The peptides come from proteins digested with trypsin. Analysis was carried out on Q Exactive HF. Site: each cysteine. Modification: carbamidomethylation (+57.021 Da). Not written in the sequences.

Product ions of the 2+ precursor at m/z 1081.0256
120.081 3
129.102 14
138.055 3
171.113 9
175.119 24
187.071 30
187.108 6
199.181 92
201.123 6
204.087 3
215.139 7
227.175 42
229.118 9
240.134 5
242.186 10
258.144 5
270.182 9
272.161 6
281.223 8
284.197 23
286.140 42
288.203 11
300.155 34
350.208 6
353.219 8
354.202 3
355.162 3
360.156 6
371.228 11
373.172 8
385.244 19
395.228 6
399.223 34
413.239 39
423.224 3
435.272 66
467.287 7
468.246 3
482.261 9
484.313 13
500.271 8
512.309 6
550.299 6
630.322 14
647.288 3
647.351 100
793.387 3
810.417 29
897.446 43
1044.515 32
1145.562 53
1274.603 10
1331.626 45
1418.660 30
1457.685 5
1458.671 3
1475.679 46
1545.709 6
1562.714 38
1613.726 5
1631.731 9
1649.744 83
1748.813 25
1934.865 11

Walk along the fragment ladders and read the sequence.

Precursor (2+) at m/z 1081.0256: neutral mass 2160.037 Da.

y ions, from the C-terminus, starting at water plus a proton (19.018):
y1 175.119: +156.101 = R
y2 288.203: +113.084 = L/I
y3 435.272: +147.069 = F
y4 550.299: +115.027 = D
y5 647.351: +97.052 = P
y6 810.417: +163.066 = Y
y7 897.446: +87.029 = S
y8 1044.515: +147.069 = F
y9 1145.562: +101.047 = T
y10 1274.603: +129.041 = E
y11 1331.626: +57.023 = G
y12 1418.660: +87.034 = S
y13 1475.679: +57.019 = G
y14 1562.714: +87.035 = S
y15 1649.744: +87.030 = S
y16 1748.813: +99.069 = V
y18 1934.865: +186.052 = a gap that may be A + D, or E + G (this step gives no order)
Going from the last y ion to the whole peptide (MH+): 226.18 = perhaps L/I + L/I

Series: b; read from: N-terminus; start: a proton (1.007):
b2 227.175: +226.168 = perhaps L/I + L/I
b3 284.197: +57.022 = G
b4 413.239: +129.042 = E
b5 512.309: +99.070 = V

Partial sequence: {226.168}GEVSSGSGETFSYPDFLR. Read L as L or I.

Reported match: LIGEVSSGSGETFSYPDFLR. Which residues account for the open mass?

226.168 = LI (calculated 226.168)
Calculated mass 2160.038 Da; observed 2160.037 Da.

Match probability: 99%
What each peak is: 175.119 (y1) | 288.203 (y2) | 435.272 (y3) | 550.299 (y4) | 647.351 (y5) | 810.417 (y6) | 897.446 (y7) | 1044.515 (y8) | 1145.562 (y9) | 1274.603 (y10) | 1331.626 (y11) | 1418.660 (y12) | 1475.679 (y13) | 1562.714 (y14) | 1649.744 (y15) | 1748.813 (y16) | 1934.865 (y18) | 227.175 (b2) | 284.197 (b3) | 413.239 (b4) | 512.309 (b5) | 630.322 (y5-NH3) | 793.387 (y6-NH3) | 1631.731 (y15-H2O) | 395.228 (b4-H2O) | 199.181 (a2) | 385.244 (a4) | 484.313 (a5) | 171.113 (int IG) | 187.071 (int GE) | 187.108 (int VS) | 201.123 (int EV-CO) | 229.118 (int EV) | 286.140 (int GEV) | 300.155 (int IGE) | 360.156 (int PDF) | 373.172 (int GEVS) | 399.223 (int IGEV) | 120.081 (immonium F)